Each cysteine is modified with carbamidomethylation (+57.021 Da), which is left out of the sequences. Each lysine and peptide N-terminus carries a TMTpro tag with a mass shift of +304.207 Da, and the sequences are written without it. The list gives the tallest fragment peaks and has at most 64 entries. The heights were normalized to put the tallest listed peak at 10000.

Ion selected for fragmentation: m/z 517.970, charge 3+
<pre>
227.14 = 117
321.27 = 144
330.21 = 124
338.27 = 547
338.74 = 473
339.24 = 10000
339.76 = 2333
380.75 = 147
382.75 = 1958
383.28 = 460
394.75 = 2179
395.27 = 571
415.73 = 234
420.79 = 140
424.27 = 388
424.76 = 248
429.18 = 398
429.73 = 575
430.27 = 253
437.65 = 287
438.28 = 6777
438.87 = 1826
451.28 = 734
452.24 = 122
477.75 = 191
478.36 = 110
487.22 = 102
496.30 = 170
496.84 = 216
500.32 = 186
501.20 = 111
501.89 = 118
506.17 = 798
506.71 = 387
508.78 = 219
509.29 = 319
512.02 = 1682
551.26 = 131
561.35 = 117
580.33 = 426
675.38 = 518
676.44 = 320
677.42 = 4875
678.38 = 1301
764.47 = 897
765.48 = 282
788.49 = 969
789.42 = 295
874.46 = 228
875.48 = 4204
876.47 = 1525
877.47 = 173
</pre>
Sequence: QQNLSPEK
Certainty: almost certain, 99%
Not ruled out: none
Explained intensity: 75%
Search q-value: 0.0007
From protein: Nuclear prelamin A recognition factor (NARF, Q9UHQ1)
Organism: Homo sapiens
Order not shown by the fragments: Q1-N3
Fragment matches:
mz,ion
339.24,y3(2+)
382.75,y4(2+)
394.75,b4(2+)
438.28,b5(2+)
451.28,y1
452.24,y1 13C
512.02,precursor-H2O(3+)
580.33,y2
675.38,b3
677.42,y3
678.38,y3 13C
764.47,y4
765.48,y4 13C
788.49,b4
789.42,b4 13C
875.48,b5
876.47,b5 13C

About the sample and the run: Sampled organism(s): Homo sapiens. The sample: strain: Ramos; material: cells; extract: streptavidin enrichment of probe-labelled proteins (protein-directed ABPP); method: TMT multiplex, MS3, Orbitrap; multiplexed conditions: DMSO or competitors FWG-1A, FWG-1B, FWG-2A, FWG-2B (50 µM, 3 h) followed by alkyne probes FWG-3A, FWG-3B, FWG-4A, FWG-4B (10 µM, 1 h); fraction: 06. Digestion: trypsin. The fragmentation method was CID. Fragment m/z values are accurate only to about 0.5.